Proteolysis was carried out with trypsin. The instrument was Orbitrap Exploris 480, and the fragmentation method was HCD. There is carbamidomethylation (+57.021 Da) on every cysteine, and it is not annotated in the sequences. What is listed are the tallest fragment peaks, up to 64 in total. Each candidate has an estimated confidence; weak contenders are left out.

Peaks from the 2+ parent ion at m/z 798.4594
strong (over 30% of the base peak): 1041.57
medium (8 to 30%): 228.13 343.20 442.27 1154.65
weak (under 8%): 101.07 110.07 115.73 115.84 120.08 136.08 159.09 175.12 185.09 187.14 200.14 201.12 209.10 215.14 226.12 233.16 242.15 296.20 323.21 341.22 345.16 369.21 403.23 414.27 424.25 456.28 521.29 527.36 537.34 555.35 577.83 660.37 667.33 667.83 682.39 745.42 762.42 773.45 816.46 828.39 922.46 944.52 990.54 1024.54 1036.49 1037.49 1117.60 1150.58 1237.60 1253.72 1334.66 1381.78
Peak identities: 175.12 y1 +R | 403.23 y3 +VE | 745.42 y7 | 816.46 y8 +A | 944.52 y9 +Q | 1041.57 y10 +P | 521.29 y10++ | 1154.65 y11 +I | 577.83 y11++ | 1253.72 y12 +V | 1381.78 y13 +Q | 215.14 b2 +TI | 343.20 b3 +Q | 442.27 b4 +V | 555.35 b5 +I | 1024.54 y10-NH3 | 682.39 y13-H2O++ | 424.25 b4-H2O | 537.34 b5-H2O | 187.14 a2 | 414.27 a4 | 527.36 a5 | 200.14 internal-QV-CO | 226.12 internal-PQ | 228.13 internal-QV | 242.15 internal-IQ | 341.22 internal-IQV | 101.07 Imm-Q
Suggested sequence: TIQVIPQASAAIVER
Estimated probability: 0.99
PTMs: none
Molecular formula: C70H122N20O22
Monoisotopic mass: 1594.9043 Da
Precursor error: -0.0 ppm
Measured neutral mass: 1594.904 Da
Residues whose order the peaks leave open: T1-I2, S9-I12, V13-E14